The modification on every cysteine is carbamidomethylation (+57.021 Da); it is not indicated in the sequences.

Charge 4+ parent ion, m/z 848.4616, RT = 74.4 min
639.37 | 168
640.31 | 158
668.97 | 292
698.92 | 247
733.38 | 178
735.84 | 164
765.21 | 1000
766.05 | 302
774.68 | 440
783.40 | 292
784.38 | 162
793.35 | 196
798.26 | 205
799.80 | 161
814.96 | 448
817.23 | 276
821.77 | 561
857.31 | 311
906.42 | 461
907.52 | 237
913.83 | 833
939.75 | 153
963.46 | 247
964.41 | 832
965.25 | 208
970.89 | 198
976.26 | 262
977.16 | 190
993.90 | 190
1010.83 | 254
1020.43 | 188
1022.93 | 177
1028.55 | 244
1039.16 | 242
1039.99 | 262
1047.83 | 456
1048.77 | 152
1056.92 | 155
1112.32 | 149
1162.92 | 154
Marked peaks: b6 = 639.37; b14++ = 668.97; b16++ = 783.40; b8 = 793.35; y15++ = 821.77; y16++ = 857.31; b9 = 906.42; b9 isotope = 907.52; y17++ = 913.83; b10 = 963.46; y18++ = 964.41; y19++ = 1028.55; y20++ = 1056.92
Peptide matches:
1. (pyro)-QTVNRGPGLGSTQGQTIALPAQGLIEFRDALAK	90%
Modified residues: cyclisation to pyroglutamate on the N-terminus
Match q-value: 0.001
Neutral mass: 3389.817 Da

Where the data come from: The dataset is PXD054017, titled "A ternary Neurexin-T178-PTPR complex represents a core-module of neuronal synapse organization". Organisms in this study: Mus musculus and Rattus norvegicus. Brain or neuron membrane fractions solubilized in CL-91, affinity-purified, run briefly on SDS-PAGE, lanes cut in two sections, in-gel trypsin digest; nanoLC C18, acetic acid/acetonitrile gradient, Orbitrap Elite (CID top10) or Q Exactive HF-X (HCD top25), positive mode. Sample conditions: material: brain membrane fraction; treatment: affinity purification with anti-GRM4; method: Orbitrap Elite, CID top10. Proteins were digested with trypsin. Fragmentation method: CID. MS2 resolution: low (0.5 m/z tolerance).